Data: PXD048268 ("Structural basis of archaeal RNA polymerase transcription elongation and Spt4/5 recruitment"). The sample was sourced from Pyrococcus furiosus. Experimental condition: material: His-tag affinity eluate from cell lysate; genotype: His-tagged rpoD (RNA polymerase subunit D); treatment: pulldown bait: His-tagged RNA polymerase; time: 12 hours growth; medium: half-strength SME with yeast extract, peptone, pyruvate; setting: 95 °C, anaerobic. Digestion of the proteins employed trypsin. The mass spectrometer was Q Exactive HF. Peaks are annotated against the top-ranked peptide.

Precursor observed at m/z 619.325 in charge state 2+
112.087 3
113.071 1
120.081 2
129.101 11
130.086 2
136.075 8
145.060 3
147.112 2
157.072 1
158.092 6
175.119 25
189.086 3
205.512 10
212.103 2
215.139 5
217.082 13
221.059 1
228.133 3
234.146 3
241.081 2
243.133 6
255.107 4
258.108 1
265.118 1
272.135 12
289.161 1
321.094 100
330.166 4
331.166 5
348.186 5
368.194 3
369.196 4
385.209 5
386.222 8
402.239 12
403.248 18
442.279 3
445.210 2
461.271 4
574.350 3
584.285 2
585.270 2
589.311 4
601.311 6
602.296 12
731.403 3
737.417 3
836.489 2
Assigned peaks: y1 = 147.112 | y2 = 234.146 | y3 = 348.186 | y4 = 461.271 | y5 = 574.350 | y6 = 737.417 | y7 = 836.489 | b2 = 145.060 | y1-H2O = 129.101 | y1-NH3 = 130.086 | b3-H2O = 255.107 | imm Y = 136.075
Proposed sequence: SGQEVYLINSK (0.90)
Matched intensity: 14%
Cleavages seen: 8 of 10
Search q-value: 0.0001
Residues whose order the peaks leave open: S1-G2, Q3-E4